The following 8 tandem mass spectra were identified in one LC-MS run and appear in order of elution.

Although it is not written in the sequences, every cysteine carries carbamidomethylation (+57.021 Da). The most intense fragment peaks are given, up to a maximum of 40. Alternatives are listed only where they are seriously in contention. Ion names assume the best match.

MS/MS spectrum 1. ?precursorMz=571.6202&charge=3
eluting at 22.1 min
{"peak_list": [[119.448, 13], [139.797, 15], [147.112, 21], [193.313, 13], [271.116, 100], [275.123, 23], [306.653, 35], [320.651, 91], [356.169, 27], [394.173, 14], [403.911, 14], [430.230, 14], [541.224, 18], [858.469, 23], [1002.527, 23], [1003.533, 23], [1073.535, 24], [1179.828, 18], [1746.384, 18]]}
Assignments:
147.11 y1
271.12 b4++
275.12 b2
320.65 b5++
356.17 b6++
394.17 b3-H2O
541.22 b4
858.47 y8
1002.53 y10
1003.53 y10 isotope
Putative IDs:
#1 HHHEVASGGQNELGIK | 0.90

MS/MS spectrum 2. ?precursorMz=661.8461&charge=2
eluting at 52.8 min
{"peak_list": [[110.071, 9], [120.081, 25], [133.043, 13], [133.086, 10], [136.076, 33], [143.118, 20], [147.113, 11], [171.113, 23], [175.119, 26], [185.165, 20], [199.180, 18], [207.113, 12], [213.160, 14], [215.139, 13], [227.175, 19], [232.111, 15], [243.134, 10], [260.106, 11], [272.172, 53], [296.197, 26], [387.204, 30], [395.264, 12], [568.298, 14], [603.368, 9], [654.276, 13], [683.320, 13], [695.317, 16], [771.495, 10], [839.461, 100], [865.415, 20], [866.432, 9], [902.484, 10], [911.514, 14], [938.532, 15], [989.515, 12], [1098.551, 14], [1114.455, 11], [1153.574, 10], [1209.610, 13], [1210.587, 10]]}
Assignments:
136.08 immonium Y
143.12 a2
147.11 y1
171.11 b2
603.37 y5
1209.61 y11
Putative IDs:
#1 LGGDDYVLLTEK | 0.90

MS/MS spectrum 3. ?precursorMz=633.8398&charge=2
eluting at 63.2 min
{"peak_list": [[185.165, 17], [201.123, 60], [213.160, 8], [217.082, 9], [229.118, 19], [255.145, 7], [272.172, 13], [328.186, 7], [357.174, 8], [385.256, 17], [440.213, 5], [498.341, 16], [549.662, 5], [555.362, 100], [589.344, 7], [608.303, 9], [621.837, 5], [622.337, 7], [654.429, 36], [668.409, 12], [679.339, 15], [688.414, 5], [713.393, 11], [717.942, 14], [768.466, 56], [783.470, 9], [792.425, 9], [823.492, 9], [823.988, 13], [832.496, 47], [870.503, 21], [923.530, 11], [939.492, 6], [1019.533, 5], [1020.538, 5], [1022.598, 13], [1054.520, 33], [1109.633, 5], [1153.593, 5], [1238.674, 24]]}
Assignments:
185.17 a2
213.16 b2
328.19 b3
608.30 y5
679.34 y6
792.43 y7
939.49 y8
1054.52 y9
1153.59 y10
Putative IDs:
#1 IVDFLAGEFQK | 0.99

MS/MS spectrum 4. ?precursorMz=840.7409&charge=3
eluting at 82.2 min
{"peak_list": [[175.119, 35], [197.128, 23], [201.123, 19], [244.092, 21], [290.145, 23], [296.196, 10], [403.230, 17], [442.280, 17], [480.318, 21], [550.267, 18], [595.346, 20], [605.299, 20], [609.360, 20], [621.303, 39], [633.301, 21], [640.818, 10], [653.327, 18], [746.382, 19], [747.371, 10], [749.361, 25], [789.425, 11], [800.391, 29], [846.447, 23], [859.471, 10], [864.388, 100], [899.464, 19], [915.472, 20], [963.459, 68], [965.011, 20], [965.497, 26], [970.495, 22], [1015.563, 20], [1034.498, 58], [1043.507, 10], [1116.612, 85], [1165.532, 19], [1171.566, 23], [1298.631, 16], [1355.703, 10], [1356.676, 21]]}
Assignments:
175.12 y1
197.13 internal PV
244.09 internal DQ
290.15 y2
296.20 internal PVV
403.23 y3
480.32 b5
550.27 y4
595.35 internal PVVEGL
609.36 b6
621.30 y5
749.36 y6
800.39 y7-CH4SO
864.39 y7
899.46 y8-CH4SO
963.46 y8
970.50 y9-CH4SO
1034.50 y9
1165.53 y10
Putative IDs:
#1 IAPVVEGLDAFDQMAVDQAM(+15.99)IDR | 0.99

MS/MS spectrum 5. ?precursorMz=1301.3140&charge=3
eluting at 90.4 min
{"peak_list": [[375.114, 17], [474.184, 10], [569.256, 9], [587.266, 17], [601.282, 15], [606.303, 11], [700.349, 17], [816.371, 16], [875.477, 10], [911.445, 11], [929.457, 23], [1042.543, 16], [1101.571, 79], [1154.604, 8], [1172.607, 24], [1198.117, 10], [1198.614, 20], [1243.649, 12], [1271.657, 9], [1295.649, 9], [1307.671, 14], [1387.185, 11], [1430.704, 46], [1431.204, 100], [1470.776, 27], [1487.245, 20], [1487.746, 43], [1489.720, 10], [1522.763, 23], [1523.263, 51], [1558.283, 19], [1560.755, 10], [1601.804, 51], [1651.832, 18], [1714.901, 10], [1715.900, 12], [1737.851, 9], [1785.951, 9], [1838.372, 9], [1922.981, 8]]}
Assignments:
375.11 internal SDGD
601.28 b6
606.30 y6
700.35 b7
875.48 y9
911.45 b10-H2O
929.46 b10
1042.54 b11
1101.57 y11
1154.60 y24++
1172.61 y12
1198.12 y25++
1198.61 y25++ isotope
1243.65 y13
1271.66 y26++
1295.65 parent-NH3+++
1387.19 y28++
1430.70 y29++
1431.20 y29++ isotope
1470.78 y16
1487.25 y30++
1487.75 y30++ isotope
1489.72 b15-H2O
1522.76 y31++
1523.26 y31++ isotope
1558.28 y32++
1601.80 y17
1714.90 y18
1715.90 y18 isotope
1785.95 y19
1838.37 y38++
1922.98 y20
Putative IDs:
#1 LISDGDVSAAISCAFSGTNIHALMGIGAAPEGVISAAAMR | 0.99

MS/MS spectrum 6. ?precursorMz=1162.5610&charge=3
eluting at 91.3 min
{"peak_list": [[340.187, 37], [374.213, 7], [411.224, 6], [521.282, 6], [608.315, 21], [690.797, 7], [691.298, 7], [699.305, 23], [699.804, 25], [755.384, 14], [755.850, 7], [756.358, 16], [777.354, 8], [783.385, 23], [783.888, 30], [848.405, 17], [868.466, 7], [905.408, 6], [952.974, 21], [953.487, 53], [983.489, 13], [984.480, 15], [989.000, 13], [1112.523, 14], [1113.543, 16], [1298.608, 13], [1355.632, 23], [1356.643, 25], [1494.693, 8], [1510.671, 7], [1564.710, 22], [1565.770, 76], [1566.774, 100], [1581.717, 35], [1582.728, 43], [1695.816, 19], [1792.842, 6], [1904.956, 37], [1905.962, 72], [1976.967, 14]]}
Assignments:
340.19 internal PIE
374.21 y3
411.22 internal APIE
521.28 y4
608.32 y5
755.38 y6
777.35 b9
783.39 y13++
783.89 y13++ isotope
868.47 y7
905.41 b10
952.97 y16++
983.49 y8
1112.52 y9
1298.61 y10
1355.63 y11
1356.64 y11 isotope
1510.67 b15
1564.71 b16-NH3
1565.77 y13
1566.77 y13 isotope
1581.72 b16
1582.73 b16 isotope
1904.96 y16
1905.96 y16 isotope
Putative IDs:
#1 GPDPNGPAAQYSNQLAPIEPLGWEDLFSFAQR | 0.90

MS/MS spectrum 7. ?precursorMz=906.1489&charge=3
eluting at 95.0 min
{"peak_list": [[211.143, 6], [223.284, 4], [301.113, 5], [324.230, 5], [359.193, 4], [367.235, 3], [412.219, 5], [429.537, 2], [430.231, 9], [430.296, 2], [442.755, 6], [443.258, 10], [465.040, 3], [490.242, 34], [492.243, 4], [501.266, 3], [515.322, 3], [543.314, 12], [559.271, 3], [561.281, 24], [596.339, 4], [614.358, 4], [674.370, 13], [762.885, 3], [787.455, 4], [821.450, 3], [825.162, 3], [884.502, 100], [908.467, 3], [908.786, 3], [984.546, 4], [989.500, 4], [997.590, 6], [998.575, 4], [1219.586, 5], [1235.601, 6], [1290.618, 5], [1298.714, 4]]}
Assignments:
211.14 internal LP
301.11 internal DGQ
324.23 internal LPL
359.19 b4
412.22 b5-H2O
430.23 b5
442.76 y8++
490.24 y4
515.32 a6
543.31 b6
561.28 y5
596.34 b7-H2O
614.36 b7
674.37 y6
787.46 y7
884.50 y8
989.50 b10-H2O
997.59 y9
1235.60 b12
Putative IDs:
#1 SGITAIAYETVELADGQLPLLAPMSR | 0.90

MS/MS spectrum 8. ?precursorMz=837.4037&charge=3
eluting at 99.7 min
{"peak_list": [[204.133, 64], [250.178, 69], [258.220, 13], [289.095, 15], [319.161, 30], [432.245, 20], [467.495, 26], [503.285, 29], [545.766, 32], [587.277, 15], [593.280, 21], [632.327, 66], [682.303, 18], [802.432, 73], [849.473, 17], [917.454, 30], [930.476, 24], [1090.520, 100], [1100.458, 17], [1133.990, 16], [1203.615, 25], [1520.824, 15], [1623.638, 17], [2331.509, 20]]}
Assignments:
204.13 y2
289.10 internal CQ
319.16 y3
432.25 y4
503.29 y5
545.77 y10++
593.28 b5
632.33 y6
802.43 y8
917.45 b8-H2O
930.48 y9
1090.52 y10
1203.62 y11
Putative IDs:
#1 VSQFMQTLQDEICQGLEALDGK | 0.90

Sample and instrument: The sample is from Synechocystis sp. PCC 6803 substr. GT-S. The sample: treatment: BS3 chemical cross-linking. The sample was digested using trypsin. The instrument was Q Exactive HF.